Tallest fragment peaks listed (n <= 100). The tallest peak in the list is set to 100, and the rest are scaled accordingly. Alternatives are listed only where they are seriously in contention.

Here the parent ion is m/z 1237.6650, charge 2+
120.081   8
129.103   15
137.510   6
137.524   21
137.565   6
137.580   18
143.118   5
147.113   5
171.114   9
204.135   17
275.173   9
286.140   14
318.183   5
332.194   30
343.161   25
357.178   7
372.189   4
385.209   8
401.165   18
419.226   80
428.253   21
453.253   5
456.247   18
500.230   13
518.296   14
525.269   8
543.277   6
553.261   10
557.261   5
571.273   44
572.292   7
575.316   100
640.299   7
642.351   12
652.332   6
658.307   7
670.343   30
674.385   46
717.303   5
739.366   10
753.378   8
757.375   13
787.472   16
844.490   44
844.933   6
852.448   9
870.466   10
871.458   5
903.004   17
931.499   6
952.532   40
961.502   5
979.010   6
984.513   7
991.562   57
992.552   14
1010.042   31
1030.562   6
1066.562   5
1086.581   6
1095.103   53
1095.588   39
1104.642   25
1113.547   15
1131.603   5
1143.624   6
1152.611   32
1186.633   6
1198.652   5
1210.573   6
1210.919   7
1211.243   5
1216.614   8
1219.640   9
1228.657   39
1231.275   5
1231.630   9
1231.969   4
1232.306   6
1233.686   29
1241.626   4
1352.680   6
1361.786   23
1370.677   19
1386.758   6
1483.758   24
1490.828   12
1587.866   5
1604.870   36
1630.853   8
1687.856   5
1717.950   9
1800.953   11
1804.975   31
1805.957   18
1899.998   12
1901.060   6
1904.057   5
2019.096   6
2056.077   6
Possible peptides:
* AVDGIDVSINEKEIFGLVGVSGAGK | 0.99
Modifications: none; Chemical formula: C109H180N28O37; Calculated monoisotopic mass: 2473.3064 Da; Mass error: +3.6 ppm; Matched intensity: 80%; Backbone bonds with an ion: 23 of 24; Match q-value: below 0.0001; Order not shown by the fragments: A1-V2
Peaks accounted for: imm F 120.081, y1-H2O 129.103, a2 143.118, y1 147.113, b2 171.114, y2 204.135, y3 275.173, b3 286.140, int. IFG 318.183, y4 332.194, b4 343.161, int. INE 357.178, int. NEK 372.189, int. VDGI 385.209, int. DGID 401.165, y5 419.226, a5 428.253, b5 456.247, y6 518.296, a6 543.277, b6-H2O 553.261, b6 571.273, y7 575.316, a7 642.351, b7-H2O 652.332, b7 670.343, y8 674.385, b8-H2O 739.366, b8 757.375, y9 787.472, y10 844.490, b9-H2O 852.448, b9 870.466, y18 2+ 903.004, y19 2+ 952.532, b19 2+ 979.010, b10 984.513, y11 991.562, y20 2+ 1010.042, y22-NH3 2+ 1086.581, y22 2+ 1095.103, y12 1104.642, b11 1113.547, y23 2+ 1152.611, p-H2O 2+ 1228.657, y13 1233.686, b12 1241.626, b13-H2O 1352.680, y14 1361.786, b13 1370.677, b14 1483.758, y15 1490.828, y16 1604.870, b15 1630.853, b16 1687.856, y17 1717.950, b17 1800.953, y18 1804.975, b18 1899.998, y19 1904.057, y20 2019.096, b20 2056.077

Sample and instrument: Species in the dataset: Nitratidesulfovibrio vulgaris str. Hildenborough and Methanococcus maripaludis S2. Sample conditions: treatment: monoculture; material: whole cells; medium: CCMA medium, anaerobic, 37 °C; time: stationary phase. The enzyme used for digestion was trypsin. Instrument: Orbitrap Exploris 480; fragmentation: HCD.